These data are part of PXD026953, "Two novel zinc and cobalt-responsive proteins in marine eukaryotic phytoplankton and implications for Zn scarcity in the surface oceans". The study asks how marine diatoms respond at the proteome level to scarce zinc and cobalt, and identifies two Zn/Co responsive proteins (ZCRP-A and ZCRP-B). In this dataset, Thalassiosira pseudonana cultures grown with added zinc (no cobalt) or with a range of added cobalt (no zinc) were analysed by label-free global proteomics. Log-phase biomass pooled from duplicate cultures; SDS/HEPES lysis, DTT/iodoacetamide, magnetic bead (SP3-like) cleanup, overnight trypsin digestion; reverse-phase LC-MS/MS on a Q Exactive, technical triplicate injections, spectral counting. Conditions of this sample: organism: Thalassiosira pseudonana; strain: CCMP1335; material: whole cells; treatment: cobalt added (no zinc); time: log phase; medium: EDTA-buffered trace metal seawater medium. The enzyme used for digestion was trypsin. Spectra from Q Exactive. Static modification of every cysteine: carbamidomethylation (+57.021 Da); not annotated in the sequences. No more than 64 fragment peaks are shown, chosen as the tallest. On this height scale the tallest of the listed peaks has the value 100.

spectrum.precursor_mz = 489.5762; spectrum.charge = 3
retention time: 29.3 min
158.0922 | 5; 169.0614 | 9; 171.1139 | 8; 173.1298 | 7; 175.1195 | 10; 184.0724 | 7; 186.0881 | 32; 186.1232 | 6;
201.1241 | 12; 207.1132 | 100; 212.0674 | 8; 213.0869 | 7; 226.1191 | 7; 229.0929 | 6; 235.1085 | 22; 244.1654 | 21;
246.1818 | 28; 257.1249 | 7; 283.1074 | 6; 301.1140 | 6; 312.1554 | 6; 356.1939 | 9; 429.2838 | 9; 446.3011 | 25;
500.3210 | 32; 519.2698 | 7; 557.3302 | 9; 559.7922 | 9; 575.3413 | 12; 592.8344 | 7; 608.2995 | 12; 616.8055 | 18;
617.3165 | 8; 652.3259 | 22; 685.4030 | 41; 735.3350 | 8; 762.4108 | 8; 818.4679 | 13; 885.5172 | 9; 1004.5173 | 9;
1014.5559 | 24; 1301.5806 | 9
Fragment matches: y2 +VK at 246.18; y4 +SL at 446.30; y5 +E at 575.34; y7 +DK at 818.47; y9 +GE at 1004.52; y10 2+ +N at 559.79; y11 2+ +N at 616.81; y12 2+ +A at 652.33; b2 +YA at 235.11; y5-H2O at 557.33; y11-NH3 2+ at 608.30; a2 at 207.11; int(AN-CO) at 158.09; int(SL-CO) at 173.13; int(AN) at 186.09; int(SL) at 201.12; int(NN) at 229.09; int(NGE) at 301.11
Match: YANNGEDKESLVK [high]
Mods: none
Formula: C62H99N17O24
Theoretical neutral mass: 1465.7049 Da
Precursor error: +1.3 ppm
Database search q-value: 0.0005
Protein: ABC cassette-containing protein (THAPSDRAFT_262083, B8C1A4)
Location: 663-675
Residues the ladder does not order: G5-E6, D7-K8, S10-L11, V12-K13
Probably mixed in: VGQAVETVGQAGKPK/3 at m/z 490.28, with y2 at 244.17; b4 at 356.19; y4 at 429.28; y5 at 500.32; y7 at 685.40; y9 at 885.52; y10 at 1014.56